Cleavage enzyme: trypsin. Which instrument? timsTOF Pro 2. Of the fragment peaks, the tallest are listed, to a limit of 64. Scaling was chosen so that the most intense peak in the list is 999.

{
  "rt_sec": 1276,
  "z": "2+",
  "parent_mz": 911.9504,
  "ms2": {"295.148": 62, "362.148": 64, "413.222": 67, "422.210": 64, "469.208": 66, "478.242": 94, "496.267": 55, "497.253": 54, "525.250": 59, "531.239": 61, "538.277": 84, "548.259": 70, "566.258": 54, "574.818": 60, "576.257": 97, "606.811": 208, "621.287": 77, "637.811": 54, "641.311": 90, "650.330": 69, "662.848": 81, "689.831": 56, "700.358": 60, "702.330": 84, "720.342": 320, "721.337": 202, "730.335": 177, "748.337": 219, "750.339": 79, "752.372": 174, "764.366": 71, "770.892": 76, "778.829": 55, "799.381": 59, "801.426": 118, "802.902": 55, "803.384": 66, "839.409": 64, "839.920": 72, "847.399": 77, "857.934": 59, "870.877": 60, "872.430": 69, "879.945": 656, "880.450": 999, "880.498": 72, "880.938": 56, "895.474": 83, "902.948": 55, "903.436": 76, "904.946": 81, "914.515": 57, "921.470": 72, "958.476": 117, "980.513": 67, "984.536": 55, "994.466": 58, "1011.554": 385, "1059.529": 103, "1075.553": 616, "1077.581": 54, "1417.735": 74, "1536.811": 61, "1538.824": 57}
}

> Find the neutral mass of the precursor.
By the relation M = (m/z − 1.00728) × 2, M is 1821.886 Da.

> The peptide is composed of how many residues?
17 amino acid residues.

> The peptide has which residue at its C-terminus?
R, arginine.

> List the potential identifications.
FATGFSHPLTQSAVM[Oxidation]GR - 0.99

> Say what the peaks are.
y4 at 478.24, y7 at 764.37, y10 at 1075.55, y10++ at 538.28, y11++ at 606.81, y12++ at 650.33, y14++ at 752.37, y15++ at 802.90, b7 at 748.34, b9 at 958.48, b10 at 1059.53, b12++ at 637.81, y3-NH3 at 362.15, y8-H2O at 847.40, y10-CH4SO at 1011.55, y12-H2O++ at 641.31, y15-CH4SO++ at 770.89, b7-H2O at 730.34, a7 at 720.34, precursor-CH4SO++ at 879.95, precursor-H2O++ at 902.95, precursor-NH3++ at 903.44, precursor-CH4SO++ 13C at 880.45